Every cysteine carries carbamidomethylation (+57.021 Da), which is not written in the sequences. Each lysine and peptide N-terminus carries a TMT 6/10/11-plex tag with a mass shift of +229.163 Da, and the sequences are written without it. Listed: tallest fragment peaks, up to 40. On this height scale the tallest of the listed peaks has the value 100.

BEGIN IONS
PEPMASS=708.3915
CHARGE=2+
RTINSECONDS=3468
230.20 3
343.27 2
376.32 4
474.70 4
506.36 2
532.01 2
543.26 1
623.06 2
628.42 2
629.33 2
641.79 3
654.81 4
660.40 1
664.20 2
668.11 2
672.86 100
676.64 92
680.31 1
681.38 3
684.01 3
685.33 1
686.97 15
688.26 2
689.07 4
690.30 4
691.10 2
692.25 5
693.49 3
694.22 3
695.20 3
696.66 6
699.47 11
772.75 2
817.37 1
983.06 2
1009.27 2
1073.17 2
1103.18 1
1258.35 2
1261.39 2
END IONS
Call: IYWM(ox)NSK
ID confidence: 90%
Mods: oxidation on M4; Molecular formula: C60[13C]8H104N12[15N]2O16S; Calculated mass: 1414.7685 Da; Cleavages seen: 2 of 6; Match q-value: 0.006; Protein match: Neural cell adhesion molecule L1 (L1CAM, P32004); Residues: 169-175; Observed mass: 1414.768 Da; Residues whose order the peaks leave open: I1-W3, M4-S6
Fragment matches: [(376.32, "y1"), (692.25, "b3"), (699.47, "precursor-H2O^2")]

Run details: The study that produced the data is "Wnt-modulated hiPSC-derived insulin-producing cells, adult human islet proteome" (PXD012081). Origin (species): Homo sapiens. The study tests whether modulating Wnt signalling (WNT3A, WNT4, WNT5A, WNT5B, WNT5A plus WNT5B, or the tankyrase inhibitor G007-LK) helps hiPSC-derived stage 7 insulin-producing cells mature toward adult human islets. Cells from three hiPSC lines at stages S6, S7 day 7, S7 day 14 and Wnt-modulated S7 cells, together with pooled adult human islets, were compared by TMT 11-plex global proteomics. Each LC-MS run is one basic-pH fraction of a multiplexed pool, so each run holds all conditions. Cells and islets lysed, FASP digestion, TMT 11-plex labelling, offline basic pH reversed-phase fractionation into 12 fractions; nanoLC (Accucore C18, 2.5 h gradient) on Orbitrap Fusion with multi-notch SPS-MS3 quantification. The sample: run type: fraction series; material: hiPSC-derived pancreatic endocrine cells and adult pancreatic islets (mixed in TMT pool); extract: basic pH reversed-phase peptide fraction. Protein cleavage by trypsin. Instrument: Orbitrap Fusion (fragmentation by CID). Fragment m/z values are accurate only to about 0.5.